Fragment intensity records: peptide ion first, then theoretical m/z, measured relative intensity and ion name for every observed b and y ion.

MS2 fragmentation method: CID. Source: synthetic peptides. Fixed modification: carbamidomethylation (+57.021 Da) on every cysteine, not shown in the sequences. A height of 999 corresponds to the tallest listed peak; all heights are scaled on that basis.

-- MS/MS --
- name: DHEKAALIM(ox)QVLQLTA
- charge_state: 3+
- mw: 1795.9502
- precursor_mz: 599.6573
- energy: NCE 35
1) 191.1026; 94 <y2>
2) 304.1867; 31 <y3>
3) 439.7402; 62 <b8²⁺>
4) 513.2579; 62 <b9²⁺>
5) 577.2872; 62 <b10²⁺>
6) 626.8214; 125 <b11²⁺>
7) 683.3634; 219 <b12²⁺>
8) 747.3927; 937 <b13²⁺>
9) 765.3890; 62 <b7>
10) 803.9347; 999 <b14²⁺>
11) 854.4586; 94 <b15²⁺>
12) 878.4730; 31 <b8>

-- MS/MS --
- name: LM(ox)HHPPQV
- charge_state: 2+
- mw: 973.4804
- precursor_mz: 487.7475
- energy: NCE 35
1) 246.1448; 20 <y2>
2) 261.1267; 70 <b2>
3) 343.1976; 80 <y3>
4) 357.6877; 100 <y6²⁺>
5) 398.1856; 70 <b3>
6) 429.2080; 799 <b7²⁺>
7) 431.2054; 90 <y7²⁺>
8) 440.2504; 999 <y4>
9) 535.2446; 579 <b4>
10) 577.3093; 70 <y5>
11) 632.2973; 40 <b5>
12) 714.3682; 240 <y6>
13) 729.3501; 30 <b6>
14) 857.4087; 30 <b7>

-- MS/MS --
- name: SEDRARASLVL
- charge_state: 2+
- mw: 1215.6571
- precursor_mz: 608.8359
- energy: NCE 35
1) 231.1703; 30 <y2>
2) 332.1089; 20 <b3>
3) 358.1777; 60 <b6²⁺>
4) 393.6963; 20 <b7²⁺>
5) 437.2123; 40 <b8²⁺>
6) 443.2851; 539 <y8²⁺>
7) 488.2100; 50 <b4>
8) 493.7543; 140 <b9²⁺>
9) 500.7986; 999 <y9²⁺>
10) 502.3235; 40 <y5>
11) 543.2885; 410 <b10²⁺>
12) 565.3198; 20 <y10²⁺>
13) 658.4246; 10 <y6>
14) 729.4617; 50 <y7>
15) 786.3853; 10 <b7>
16) 986.5014; 10 <b9>

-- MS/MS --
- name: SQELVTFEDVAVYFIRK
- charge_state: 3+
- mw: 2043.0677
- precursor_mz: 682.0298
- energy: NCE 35
1) 216.0979; 60 <b2>
2) 345.1405; 50 <b3>
3) 458.2245; 50 <b4>
4) 557.2930; 50 <b5>
5) 620.3402; 30 <y10²⁺>
6) 658.3406; 20 <b6>
7) 693.8745; 80 <y11²⁺>
8) 744.3983; 480 <y12²⁺>
9) 793.9325; 440 <y13²⁺>
10) 850.4745; 350 <y14²⁺>
11) 914.9958; 999 <y15²⁺>
12) 934.4517; 10 <b8>

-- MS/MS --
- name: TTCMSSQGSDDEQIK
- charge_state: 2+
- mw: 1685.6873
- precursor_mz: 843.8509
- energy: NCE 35
1) 260.1969; 30 <y2>
2) 363.1333; 60 <b3>
3) 388.2554; 50 <y3>
4) 417.6956; 30 <y7²⁺>
5) 494.1738; 70 <b4>
6) 517.2980; 100 <y4>
7) 581.2058; 50 <b5>
8) 632.3250; 190 <y5>
9) 668.2379; 100 <b6>
10) 742.8032; 859 <y13²⁺>
11) 747.3519; 160 <y6>
12) 793.3271; 30 <y14²⁺>
13) 796.2964; 200 <b7>
14) 834.3840; 450 <y7>
15) 853.3179; 30 <b8>
16) 891.4054; 999 <y8>
17) 940.3499; 30 <b9>
18) 1019.4640; 210 <y9>
19) 1055.3768; 60 <b10>
20) 1106.4960; 460 <y10>
21) 1170.4038; 80 <b11>
22) 1193.5281; 569 <y11>
23) 1299.4464; 50 <b12>
24) 1324.5685; 220 <y12>
25) 1427.5050; 90 <b13>
26) 1484.5992; 40 <y13>
27) 1540.5890; 180 <b14>

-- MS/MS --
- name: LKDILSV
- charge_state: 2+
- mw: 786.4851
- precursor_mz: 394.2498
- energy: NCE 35
1) 118.0863; 120 <y1>
2) 205.1183; 759 <y2>
3) 242.1863; 240 <b2>
4) 318.2024; 230 <y3>
5) 335.7103; 90 <b6²⁺>
6) 337.7078; 60 <y6²⁺>
7) 357.2133; 40 <b3>
8) 470.2973; 290 <b4>
9) 546.3134; 210 <y5>
10) 583.3813; 999 <b5>
11) 670.4134; 669 <b6>
12) 674.4083; 539 <y6>

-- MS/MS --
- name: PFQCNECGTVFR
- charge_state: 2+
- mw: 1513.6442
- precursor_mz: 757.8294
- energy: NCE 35
1) 245.1284; 120 <b2>
2) 322.1874; 300 <y2>
3) 373.1870; 250 <b3>
4) 421.2558; 250 <y3>
5) 522.3035; 180 <y4>
6) 533.2177; 120 <b4>
7) 571.7395; 30 <y9²⁺>
8) 579.3250; 500 <y5>
9) 635.7688; 380 <y10²⁺>
10) 647.2606; 80 <b5>
11) 709.3030; 280 <y11²⁺>
12) 739.3556; 819 <y6>
13) 776.3032; 70 <b6>
14) 868.3982; 340 <y7>
15) 936.3339; 80 <b7>
16) 982.4411; 549 <y8>
17) 993.3553; 20 <b8>
18) 1094.4030; 50 <b9>
19) 1142.4717; 999 <y9>
20) 1193.4714; 80 <b10>
21) 1270.5303; 539 <y10>
22) 1340.5398; 80 <b11>
23) 1417.5988; 90 <y11>

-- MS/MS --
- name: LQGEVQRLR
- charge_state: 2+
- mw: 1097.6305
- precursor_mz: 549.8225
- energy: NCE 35
1) 175.1190; 333 <y1>
2) 242.1499; 333 <b2>
3) 286.6850; 55 <y4²⁺>
4) 288.2030; 250 <y2>
5) 299.1714; 83 <b3>
6) 336.2192; 500 <y5²⁺>
7) 400.7405; 111 <y6²⁺>
8) 428.2140; 139 <b4>
9) 429.2512; 416 <y7²⁺>
10) 444.3041; 250 <y3>
11) 493.2805; 500 <y8²⁺>
12) 527.2824; 999 <b5>
13) 572.3627; 139 <y4>
14) 655.3409; 111 <b6>
15) 671.4311; 305 <y5>
16) 800.4737; 55 <y6>
17) 811.4421; 361 <b7>
18) 857.4952; 333 <y7>
19) 924.5261; 666 <b8>

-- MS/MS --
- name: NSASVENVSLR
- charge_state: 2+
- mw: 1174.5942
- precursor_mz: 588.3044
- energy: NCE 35
1) 175.1190; 40 <y1>
2) 202.0822; 210 <b2>
3) 273.1194; 230 <b3>
4) 288.2030; 140 <y2>
5) 360.1514; 130 <b4>
6) 375.2350; 629 <y3>
7) 452.2484; 20 <y8²⁺>
8) 459.2198; 80 <b5>
9) 474.3035; 140 <y4>
10) 487.7669; 120 <y9²⁺>
11) 531.2829; 80 <y10²⁺>
12) 588.3464; 20 <y5>
13) 702.3053; 30 <b7>
14) 717.3890; 999 <y6>
15) 801.3737; 200 <b8>
16) 816.4574; 430 <y7>
17) 888.4058; 70 <b9>
18) 903.4894; 859 <y8>
19) 974.5266; 350 <y9>
20) 1001.4898; 50 <b10>